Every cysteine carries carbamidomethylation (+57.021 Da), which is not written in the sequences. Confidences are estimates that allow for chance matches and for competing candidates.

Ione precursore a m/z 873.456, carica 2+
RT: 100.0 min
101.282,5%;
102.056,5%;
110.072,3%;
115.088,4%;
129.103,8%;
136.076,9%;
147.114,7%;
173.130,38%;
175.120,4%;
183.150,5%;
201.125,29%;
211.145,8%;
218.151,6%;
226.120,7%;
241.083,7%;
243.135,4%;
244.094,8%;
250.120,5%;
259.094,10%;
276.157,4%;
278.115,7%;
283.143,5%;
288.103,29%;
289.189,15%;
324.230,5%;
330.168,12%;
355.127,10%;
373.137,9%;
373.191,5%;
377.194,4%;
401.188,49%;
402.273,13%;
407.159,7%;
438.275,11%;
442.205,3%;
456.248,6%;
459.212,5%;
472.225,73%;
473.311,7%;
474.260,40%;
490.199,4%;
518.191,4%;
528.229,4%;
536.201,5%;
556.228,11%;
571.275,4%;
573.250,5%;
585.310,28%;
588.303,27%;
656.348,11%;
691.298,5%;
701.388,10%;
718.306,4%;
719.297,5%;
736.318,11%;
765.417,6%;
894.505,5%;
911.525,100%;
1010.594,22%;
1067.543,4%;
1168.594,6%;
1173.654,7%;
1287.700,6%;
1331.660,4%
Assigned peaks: imm(E) = 102.056, y1-H2O = 129.103, imm(Y) = 136.076, y1 = 147.114, a2 = 173.130, int. PL-CO = 183.150, b2 = 201.125, int. PL = 211.145, int. EE-H2O = 241.083, int. LE = 243.135, int. EN = 244.094, int. NY-CO = 250.120, int. EE = 259.094, y2 = 276.157, int. NY = 278.115, int. PLI = 324.230, b3 = 330.168, int. EEN-H2O = 355.127, int. EEN = 373.137, int. ENY = 407.159, int. PLIN = 438.275, y4-H2O = 456.248, b4 = 459.212, y4 = 474.260, int. EENY = 536.201, b5-NH3 = 556.228, y5-NH3 = 571.275, b5 = 573.250, y5 = 588.303, y6 = 701.388, b6-H2O = 718.306, b6-NH3 = 719.297, b6 = 736.318, y8-NH3 = 894.505, y8 = 911.525, y9 = 1010.594, y10 = 1173.654, y11 = 1287.700
Potential peptides:
#1 SLEENYVPLINPTEK (99%)
Mods: none; Molecular formula: C78H124N18O27; Theoretical neutral mass: 1744.8883 Da; Intensity explained: 61%; Cleavages seen: 11 of 14; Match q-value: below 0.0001; Source protein: NADH dehydrogenase [ubiquinone] iron-sulfur protein 3, mitochondrial (ALI1, A0A1D8PJ73); Stretches of unproven order: S1-L2, P8-L9, P12-T13

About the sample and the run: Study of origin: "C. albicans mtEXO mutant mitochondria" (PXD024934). The sample was sourced from Candida albicans. Sample conditions: material: isolated mitochondria; extract: FASP trypsin digest. The protein sample was treated with trypsin for digestion. The fragmentation method was HCD, and the measurements were made on LTQ Orbitrap Elite.